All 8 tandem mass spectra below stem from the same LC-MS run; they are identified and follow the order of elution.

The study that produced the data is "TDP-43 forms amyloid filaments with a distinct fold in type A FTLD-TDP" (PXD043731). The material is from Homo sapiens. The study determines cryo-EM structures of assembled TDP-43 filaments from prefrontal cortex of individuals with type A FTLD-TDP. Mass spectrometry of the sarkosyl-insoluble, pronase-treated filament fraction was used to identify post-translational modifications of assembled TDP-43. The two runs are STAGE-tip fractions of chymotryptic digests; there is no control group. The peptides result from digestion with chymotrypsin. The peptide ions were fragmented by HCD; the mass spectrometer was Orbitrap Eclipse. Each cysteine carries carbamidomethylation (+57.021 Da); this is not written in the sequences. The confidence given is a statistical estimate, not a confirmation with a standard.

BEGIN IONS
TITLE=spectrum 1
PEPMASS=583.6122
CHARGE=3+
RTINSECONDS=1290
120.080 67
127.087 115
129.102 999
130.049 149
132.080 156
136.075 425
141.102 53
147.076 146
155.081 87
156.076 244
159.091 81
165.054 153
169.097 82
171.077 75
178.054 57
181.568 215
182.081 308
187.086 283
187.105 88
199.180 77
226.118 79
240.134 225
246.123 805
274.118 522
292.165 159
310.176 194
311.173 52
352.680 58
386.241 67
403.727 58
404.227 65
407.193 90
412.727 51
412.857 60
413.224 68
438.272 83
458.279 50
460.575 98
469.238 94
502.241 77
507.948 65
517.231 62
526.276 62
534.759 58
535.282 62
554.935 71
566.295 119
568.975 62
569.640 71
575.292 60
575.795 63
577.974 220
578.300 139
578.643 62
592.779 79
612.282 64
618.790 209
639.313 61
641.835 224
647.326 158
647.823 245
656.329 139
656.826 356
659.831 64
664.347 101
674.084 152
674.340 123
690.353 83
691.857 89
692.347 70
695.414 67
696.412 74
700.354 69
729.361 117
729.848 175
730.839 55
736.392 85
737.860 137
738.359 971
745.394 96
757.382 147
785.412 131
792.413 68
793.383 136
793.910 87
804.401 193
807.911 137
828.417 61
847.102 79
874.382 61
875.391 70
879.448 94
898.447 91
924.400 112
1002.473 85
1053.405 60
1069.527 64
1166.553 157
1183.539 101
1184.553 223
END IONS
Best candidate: SWYKDDEEKEKKY as its M+1 isotope
Probability correct: 0.99
Assignments:
| m/z | ion |
|---|---|
| 136.075 | imm. Y |
| 147.076 | y2-NH3 2+ |
| 159.091 | imm. W |
| 182.081 | y1 |
| 246.123 | a2 |
| 274.118 | b2 |
| 292.165 | y2-H2O |
| 310.176 | y2 |
| 386.241 | int(KEK) |
| 403.727 | y6-H2O 2+ |
| 404.227 | y6-H2O 2+ isotope |
| 407.193 | int(YKD) |
| 412.727 | y6 2+ |
| 438.272 | y3 |
| 534.759 | y8 2+ |
| 647.326 | y10-H2O 2+ |
| 647.823 | y10-NH3 2+ |
| 656.329 | y10 2+ |
| 656.826 | y10 2+ isotope |
| 695.414 | y5 |
| 696.412 | y5 isotope |
| 737.860 | y11 2+ |
| 738.359 | y11 2+ isotope |
| 1053.405 | b8 |
| 1183.539 | y9 |

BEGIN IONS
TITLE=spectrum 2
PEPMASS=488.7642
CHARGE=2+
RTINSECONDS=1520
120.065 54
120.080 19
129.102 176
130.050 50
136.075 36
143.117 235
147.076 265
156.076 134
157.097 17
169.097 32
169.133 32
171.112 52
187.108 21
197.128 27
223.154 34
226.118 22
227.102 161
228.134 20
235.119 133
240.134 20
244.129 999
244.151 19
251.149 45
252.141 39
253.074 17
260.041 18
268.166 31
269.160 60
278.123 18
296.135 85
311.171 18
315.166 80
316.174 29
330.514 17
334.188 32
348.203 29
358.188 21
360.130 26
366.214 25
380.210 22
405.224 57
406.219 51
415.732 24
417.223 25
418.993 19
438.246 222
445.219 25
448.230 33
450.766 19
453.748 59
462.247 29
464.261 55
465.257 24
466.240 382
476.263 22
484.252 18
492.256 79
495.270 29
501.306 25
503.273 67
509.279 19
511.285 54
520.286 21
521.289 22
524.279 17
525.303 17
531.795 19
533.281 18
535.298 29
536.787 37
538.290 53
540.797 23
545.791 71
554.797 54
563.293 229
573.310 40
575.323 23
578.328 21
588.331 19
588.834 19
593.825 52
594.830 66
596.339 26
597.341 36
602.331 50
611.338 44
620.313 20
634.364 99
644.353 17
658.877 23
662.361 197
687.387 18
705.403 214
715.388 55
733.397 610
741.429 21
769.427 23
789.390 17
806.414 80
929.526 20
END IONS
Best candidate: GLSAHPVAPQ
Probability correct: 0.99
Error: +0.1 ppm | Protein match: Sterol carrier protein 2 (SCP2, P22307) | Organism: Homo sapiens
Assignments:
| m/z | ion |
|---|---|
| 130.050 | y1-NH3 |
| 143.117 | a2 |
| 147.076 | y1 |
| 169.097 | int(AP) |
| 169.133 | int(PV-CO) |
| 171.112 | b2 |
| 197.128 | int(PV) |
| 226.118 | y2-H2O |
| 227.102 | y2-NH3 |
| 235.119 | int(HP) |
| 240.134 | b3-H2O |
| 244.129 | y2 |
| 268.166 | int(PVA) |
| 278.123 | int(SAH-H2O) |
| 296.135 | int(SAH) |
| 311.171 | b4-H2O |
| 315.166 | y3 |
| 334.188 | int(HPV) |
| 405.224 | int(AHPV) |
| 415.732 | b9 2+ |
| 438.246 | a5 |
| 448.230 | b5-H2O |
| 466.240 | b5 |
| 511.285 | y5 |
| 535.298 | a6 |
| 563.293 | b6 |
| 634.364 | a7 |
| 644.353 | b7-H2O |
| 662.361 | b7 |
| 705.403 | a8 |
| 715.388 | b8-H2O |
| 733.397 | b8 |
| 789.390 | y8-NH3 |
| 806.414 | y8 |

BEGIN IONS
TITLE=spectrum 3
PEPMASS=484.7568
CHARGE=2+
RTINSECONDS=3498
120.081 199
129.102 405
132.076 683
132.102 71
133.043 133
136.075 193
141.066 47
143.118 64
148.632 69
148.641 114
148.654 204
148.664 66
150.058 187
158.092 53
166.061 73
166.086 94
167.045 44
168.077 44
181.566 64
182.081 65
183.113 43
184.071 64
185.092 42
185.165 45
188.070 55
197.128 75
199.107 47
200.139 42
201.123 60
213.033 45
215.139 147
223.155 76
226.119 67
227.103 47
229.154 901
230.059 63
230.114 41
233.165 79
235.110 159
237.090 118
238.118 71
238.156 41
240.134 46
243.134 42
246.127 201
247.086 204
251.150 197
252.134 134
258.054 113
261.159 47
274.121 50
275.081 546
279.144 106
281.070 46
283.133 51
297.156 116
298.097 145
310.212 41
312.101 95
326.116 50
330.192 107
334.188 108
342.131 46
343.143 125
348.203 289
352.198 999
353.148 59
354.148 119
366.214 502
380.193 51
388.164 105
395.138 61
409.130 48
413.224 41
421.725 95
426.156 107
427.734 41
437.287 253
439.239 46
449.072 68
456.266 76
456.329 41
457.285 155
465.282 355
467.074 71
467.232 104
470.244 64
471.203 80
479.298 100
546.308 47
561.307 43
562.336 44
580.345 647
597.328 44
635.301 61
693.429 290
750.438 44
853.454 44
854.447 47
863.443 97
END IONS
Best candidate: NCITIHPL as its M+1 isotope
Probability correct: 0.99
Protein match: Calcium channel flower homolog (CACFD1, Q9UGQ2) | Organism: Homo sapiens
Assignments:
| m/z | ion |
|---|---|
| 132.102 | y1 |
| 133.043 | imm. C(cam) |
| 229.154 | y2 |
| 247.086 | a2 |
| 258.054 | b2-NH3 |
| 275.081 | b2 |
| 334.188 | int(TIH-H2O) |
| 348.203 | y3-H2O |
| 352.198 | int(TIH) |
| 366.214 | y3 |
| 388.164 | b3 |
| 465.282 | int(ITIH) |
| 471.203 | b4-H2O |
| 479.298 | y4 |
| 562.336 | y5-H2O |
| 580.345 | y5 |
| 693.429 | y6 |
| 853.454 | y7 |

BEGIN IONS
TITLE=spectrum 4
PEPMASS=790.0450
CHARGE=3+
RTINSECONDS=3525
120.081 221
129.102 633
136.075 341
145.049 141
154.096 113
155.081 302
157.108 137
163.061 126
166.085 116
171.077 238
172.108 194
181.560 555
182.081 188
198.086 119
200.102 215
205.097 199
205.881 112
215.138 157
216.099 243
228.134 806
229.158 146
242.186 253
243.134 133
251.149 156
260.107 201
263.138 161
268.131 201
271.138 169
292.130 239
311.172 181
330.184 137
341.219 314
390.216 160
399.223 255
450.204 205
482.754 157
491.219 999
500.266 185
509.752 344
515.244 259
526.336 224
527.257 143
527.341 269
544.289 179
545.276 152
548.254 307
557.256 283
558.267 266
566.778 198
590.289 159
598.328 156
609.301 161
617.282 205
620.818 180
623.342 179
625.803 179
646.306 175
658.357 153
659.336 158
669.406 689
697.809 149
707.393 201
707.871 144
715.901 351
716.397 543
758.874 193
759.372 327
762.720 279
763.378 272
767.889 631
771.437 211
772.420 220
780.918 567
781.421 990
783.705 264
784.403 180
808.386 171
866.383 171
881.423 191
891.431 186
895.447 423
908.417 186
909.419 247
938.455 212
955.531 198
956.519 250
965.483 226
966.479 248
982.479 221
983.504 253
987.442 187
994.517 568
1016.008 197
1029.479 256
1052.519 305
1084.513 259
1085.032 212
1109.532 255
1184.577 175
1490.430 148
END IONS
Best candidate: QAAQARLGADM(+15.99)EDVCGRLVQY as its M+1 isotope
Probability correct: 0.85
Protein match: Apolipoprotein E (APOE, P02649) | Organism: Homo sapiens
Assignments:
| m/z | ion |
|---|---|
| 136.075 | imm. Y |
| 172.108 | a2 |
| 182.081 | y1 |
| 200.102 | b2 |
| 271.138 | b3 |
| 292.130 | y2-H2O |
| 390.216 | b8-NH3 2+ |
| 482.754 | b10-H2O 2+ |
| 609.301 | b6-NH3 |
| 783.705 | precursor-H2O 3+ |
| 895.447 | y7 |
| 965.483 | b10-NH3 |
| 966.479 | b10-NH3 isotope |
| 994.517 | y8 |
| 1029.479 | b19 2+ |
| 1052.519 | y19-CH4SO 2+ |
| 1084.513 | y19 2+ |
| 1085.032 | b20-NH3 2+ |
| 1109.532 | y9 |

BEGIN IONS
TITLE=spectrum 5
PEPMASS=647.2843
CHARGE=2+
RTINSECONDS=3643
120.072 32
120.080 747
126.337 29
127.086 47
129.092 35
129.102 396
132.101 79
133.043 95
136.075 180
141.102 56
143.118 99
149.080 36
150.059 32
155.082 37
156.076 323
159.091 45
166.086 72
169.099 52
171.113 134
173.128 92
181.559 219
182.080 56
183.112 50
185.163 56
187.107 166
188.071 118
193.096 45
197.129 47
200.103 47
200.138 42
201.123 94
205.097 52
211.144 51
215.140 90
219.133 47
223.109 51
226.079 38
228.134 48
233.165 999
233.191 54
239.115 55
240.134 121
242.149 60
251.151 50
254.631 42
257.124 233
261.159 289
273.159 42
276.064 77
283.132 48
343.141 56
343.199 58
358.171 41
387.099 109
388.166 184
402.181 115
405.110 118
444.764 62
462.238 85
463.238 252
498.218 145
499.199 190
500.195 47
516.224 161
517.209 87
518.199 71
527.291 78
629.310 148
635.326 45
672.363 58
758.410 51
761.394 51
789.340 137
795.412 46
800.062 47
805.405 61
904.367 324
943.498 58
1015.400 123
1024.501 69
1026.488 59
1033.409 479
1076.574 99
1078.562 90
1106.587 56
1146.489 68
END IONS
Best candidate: FLEDCIQMTH
Probability correct: 0.99
Error: +0.9 ppm | Protein match: ATP-dependent RNA helicase A (DHX9, Q08211) | Organism: Homo sapiens
Assignments:
| m/z | ion |
|---|---|
| 120.080 | imm. F |
| 133.043 | imm. C(cam) |
| 156.076 | y1 |
| 233.165 | a2 |
| 239.115 | y2-H2O |
| 242.149 | int(IQ) |
| 257.124 | y2 |
| 261.159 | b2 |
| 276.064 | int(DC) |
| 387.099 | int(EDC-H2O) |
| 388.166 | y3 |
| 402.181 | int(CIQ) |
| 405.110 | int(EDC) |
| 498.218 | y4-H2O |
| 499.199 | y4-NH3 |
| 516.224 | y4 |
| 517.209 | y8 2+ |
| 629.310 | y5 |
| 789.340 | y6 |
| 904.367 | y7 |
| 1015.400 | y8-H2O |
| 1033.409 | y8 |
| 1146.489 | y9 |

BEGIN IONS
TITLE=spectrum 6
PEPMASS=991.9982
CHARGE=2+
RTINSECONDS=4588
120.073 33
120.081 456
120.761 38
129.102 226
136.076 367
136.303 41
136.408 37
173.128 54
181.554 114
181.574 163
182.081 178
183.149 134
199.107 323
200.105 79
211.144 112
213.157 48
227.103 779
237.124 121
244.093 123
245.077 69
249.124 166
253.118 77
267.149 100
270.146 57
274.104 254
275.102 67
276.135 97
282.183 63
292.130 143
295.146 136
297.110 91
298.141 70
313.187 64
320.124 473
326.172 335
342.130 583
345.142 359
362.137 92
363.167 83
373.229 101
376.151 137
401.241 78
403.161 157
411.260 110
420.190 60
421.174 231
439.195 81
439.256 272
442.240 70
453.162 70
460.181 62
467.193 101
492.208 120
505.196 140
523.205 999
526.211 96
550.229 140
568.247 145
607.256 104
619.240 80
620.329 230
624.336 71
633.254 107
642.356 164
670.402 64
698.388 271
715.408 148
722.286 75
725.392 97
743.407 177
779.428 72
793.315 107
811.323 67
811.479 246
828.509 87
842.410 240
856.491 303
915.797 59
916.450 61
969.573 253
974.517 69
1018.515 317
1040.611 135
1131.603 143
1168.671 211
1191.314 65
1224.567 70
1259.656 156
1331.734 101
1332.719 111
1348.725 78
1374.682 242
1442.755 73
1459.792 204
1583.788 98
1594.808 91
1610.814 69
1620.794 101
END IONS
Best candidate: KGAGQTVTIIAQYQPEDY as its M+1 isotope
Probability correct: 0.99
Protein match: Disks large homolog 2 (DLG2, Q15700) | Organism: Homo sapiens
Assignments:
| m/z | ion |
|---|---|
| 136.076 | imm. Y |
| 182.081 | y1 |
| 297.110 | y2 |
| 313.187 | int(IAQ) |
| 342.130 | int(PED) |
| 363.167 | int(AQY) |
| 420.190 | int(QYQ) |
| 442.240 | b5 |
| 505.196 | y4-H2O |
| 523.205 | y4 |
| 633.254 | y5-H2O |
| 642.356 | b7 |
| 715.408 | a8 |
| 725.392 | b8-H2O |
| 743.407 | b8 |
| 856.491 | b9 |
| 969.573 | b10 |
| 1040.611 | b11 |
| 1168.671 | b12 |
| 1331.734 | b13 |
| 1442.755 | b14-NH3 |
| 1459.792 | b14 |

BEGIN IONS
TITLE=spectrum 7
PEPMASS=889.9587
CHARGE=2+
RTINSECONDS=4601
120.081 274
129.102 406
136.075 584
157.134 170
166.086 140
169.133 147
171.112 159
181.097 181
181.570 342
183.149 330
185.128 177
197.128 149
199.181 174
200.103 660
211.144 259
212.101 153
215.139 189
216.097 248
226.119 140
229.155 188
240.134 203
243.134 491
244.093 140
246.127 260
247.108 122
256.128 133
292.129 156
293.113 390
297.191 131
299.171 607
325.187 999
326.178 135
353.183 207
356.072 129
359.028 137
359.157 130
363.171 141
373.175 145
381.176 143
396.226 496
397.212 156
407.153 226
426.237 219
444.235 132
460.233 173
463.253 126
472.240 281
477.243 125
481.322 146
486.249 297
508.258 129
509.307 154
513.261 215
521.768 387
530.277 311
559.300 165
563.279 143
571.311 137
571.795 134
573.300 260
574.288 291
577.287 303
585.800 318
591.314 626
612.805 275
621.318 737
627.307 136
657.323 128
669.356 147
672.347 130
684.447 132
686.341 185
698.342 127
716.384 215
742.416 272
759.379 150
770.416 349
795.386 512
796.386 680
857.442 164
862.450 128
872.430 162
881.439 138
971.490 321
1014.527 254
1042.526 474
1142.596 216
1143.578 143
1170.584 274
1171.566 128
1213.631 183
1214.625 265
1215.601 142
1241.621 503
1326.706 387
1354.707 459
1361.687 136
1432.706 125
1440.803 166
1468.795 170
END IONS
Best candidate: VGTRENISNAQALLEY as its M+1 isotope
Probability correct: 0.99
Protein match: RNA-binding protein FXR2 (FXR2, P51116) | Organism: Homo sapiens
Assignments:
| m/z | ion |
|---|---|
| 129.102 | a2 |
| 136.075 | imm. Y |
| 240.134 | b3-H2O |
| 293.113 | y2-H2O |
| 477.243 | b9-H2O 2+ |
| 486.249 | b9 2+ |
| 521.768 | b10 2+ |
| 577.287 | b11-NH3 2+ |
| 585.800 | b11 2+ |
| 612.805 | b12-NH3 2+ |
| 621.318 | b12 2+ |
| 742.416 | a7 |
| 770.416 | b7 |
| 857.442 | b8 |
| 971.490 | b9 |
| 1014.527 | a10 |
| 1042.526 | b10 |
| 1142.596 | a11 |
| 1170.584 | b11 |
| 1213.631 | a12 |
| 1214.625 | a12 isotope |
| 1241.621 | b12 |
| 1326.706 | a13 |
| 1354.707 | b13 |

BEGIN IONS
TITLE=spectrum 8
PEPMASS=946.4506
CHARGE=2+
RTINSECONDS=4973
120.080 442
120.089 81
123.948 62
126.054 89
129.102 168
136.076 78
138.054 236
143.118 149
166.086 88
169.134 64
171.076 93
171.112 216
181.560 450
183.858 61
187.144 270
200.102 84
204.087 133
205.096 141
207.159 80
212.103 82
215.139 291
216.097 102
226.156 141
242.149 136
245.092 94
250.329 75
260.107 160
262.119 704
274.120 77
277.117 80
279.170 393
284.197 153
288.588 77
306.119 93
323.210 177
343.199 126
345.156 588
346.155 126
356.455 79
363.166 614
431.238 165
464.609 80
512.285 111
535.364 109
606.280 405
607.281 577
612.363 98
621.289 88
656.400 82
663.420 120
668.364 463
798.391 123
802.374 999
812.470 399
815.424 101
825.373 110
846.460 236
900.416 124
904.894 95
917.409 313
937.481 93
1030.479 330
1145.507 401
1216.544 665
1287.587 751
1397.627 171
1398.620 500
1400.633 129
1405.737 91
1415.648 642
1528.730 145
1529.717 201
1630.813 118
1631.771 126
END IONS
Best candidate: FNTIQAADIDTRSEFY as its M+1 isotope
Probability correct: 0.99
Protein match: Actin-related protein 2 (ACTR2, P61160) | Organism: Homo sapiens
Assignments:
| m/z | ion |
|---|---|
| 120.080 | imm. F |
| 136.076 | imm. Y |
| 187.144 | int(TI-CO) |
| 200.102 | int(QA) |
| 215.139 | int(TI) |
| 216.097 | int(NT) |
| 242.149 | int(IQ) |
| 245.092 | b2-NH3 |
| 262.119 | b2 |
| 277.117 | int(EF) |
| 343.199 | int(TIQ) |
| 345.156 | b3-H2O |
| 363.166 | b3 |
| 802.374 | y6 |
| 917.409 | y7 |
| 1030.479 | y8 |
| 1145.507 | y9 |
| 1216.544 | y10 |
| 1287.587 | y11 |
| 1397.627 | y12-H2O |
| 1398.620 | y12-NH3 |
| 1415.648 | y12 |
| 1528.730 | y13 |